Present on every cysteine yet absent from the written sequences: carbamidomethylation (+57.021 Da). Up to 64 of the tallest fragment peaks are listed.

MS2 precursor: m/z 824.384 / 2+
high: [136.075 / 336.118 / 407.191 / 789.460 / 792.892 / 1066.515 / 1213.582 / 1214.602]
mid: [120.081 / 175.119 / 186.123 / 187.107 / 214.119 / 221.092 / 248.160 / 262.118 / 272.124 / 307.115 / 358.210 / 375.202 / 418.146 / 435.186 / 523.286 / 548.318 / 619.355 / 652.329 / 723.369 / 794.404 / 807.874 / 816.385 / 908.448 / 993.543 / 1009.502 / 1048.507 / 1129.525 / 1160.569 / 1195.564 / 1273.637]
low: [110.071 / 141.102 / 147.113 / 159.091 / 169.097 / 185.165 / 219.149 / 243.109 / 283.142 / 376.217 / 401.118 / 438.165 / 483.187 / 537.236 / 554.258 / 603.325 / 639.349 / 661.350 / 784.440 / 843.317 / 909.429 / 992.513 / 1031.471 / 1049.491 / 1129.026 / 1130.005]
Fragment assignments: 147.113 -> y1 +K, 248.160 -> y2 +T, 376.217 -> y3 +Q, 523.286 -> y4 +F, 652.329 -> y5 +E, 723.369 -> y6 +A, 794.404 -> y7 +A, 908.448 -> y8 +N, 1009.502 -> y9 +T, 1066.515 -> y10 +G, 1213.582 -> y11 +F, 221.092 -> b2 +YG, 336.118 -> b3 +D, 435.186 -> b4 +V, 358.210 -> y3-H2O, 1048.507 -> y10-H2O, 1049.491 -> y10-NH3, 1195.564 -> y11-H2O, 407.191 -> a4, 272.124 -> int(GDV), 120.081 -> imm. F, 136.075 -> imm. Y
Proposed peptides:
- YGDVFGTNAAEFQTK: 99%
Modified residues: none
Chemical formula: C74H106N18O25
Theoretical neutral mass: 1646.7577 Da
Matched intensity: 53%
Backbone bonds with an ion: 13 of 14

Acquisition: Organism of origin: Homo sapiens. Which fragmentation method? HCD.